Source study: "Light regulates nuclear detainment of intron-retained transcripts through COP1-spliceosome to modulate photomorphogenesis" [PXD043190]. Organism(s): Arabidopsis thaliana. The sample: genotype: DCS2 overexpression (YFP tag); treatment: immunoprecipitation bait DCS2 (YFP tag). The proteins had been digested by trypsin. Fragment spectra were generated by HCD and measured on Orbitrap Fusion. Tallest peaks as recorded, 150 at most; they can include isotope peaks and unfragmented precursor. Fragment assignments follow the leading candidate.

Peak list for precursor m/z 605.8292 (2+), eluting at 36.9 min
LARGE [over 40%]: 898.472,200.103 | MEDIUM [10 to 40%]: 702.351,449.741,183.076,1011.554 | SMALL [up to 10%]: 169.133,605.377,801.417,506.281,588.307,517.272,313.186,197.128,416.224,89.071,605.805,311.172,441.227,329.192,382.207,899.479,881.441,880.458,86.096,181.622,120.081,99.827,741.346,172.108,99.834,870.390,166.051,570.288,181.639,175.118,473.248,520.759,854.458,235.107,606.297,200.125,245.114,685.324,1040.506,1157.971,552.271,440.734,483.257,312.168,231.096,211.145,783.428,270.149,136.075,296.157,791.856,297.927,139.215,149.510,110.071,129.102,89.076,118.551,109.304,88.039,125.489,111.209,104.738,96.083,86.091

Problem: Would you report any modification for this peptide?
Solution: No reportable modification.

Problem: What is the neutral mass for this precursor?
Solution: 1209.644 Da, which is the difference m/z − 1.00728 multiplied by 2.

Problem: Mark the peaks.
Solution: 175.118: y1; 329.192: y3; 416.224: y4; 517.272: y5; 588.307: y6; 702.351: y7; 801.417: y8; 898.472: y9; 449.741: y9++; 1011.554: y10; 506.281: y10++; 200.103: b2; 313.186: b3; 312.168: y3-NH3; 685.324: y7-NH3; 880.458: y9-H2O; 881.441: y9-NH3; 440.734: y9-H2O++; 441.227: y9-NH3++; 183.076: b2-NH3; 296.157: b3-NH3; 172.108: a2; 169.133: PV-CO internal; 197.128: PV internal; 211.145: IP internal; 311.172: PVN internal; 382.207: PVNA internal; 483.257: PVNAT internal; 570.288: PVNATS internal; 86.096: immonium L/I; 899.479: y9 isotope

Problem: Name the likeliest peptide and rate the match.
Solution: AQIPVNATSPGR
Reliability: almost certain
Other possibilities: nothing close

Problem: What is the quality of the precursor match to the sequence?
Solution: m/z calculated: 605.8306. Resulting error: -2.3 ppm.

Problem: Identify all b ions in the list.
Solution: b2 and b3.

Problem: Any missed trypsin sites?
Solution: No missed cleavages.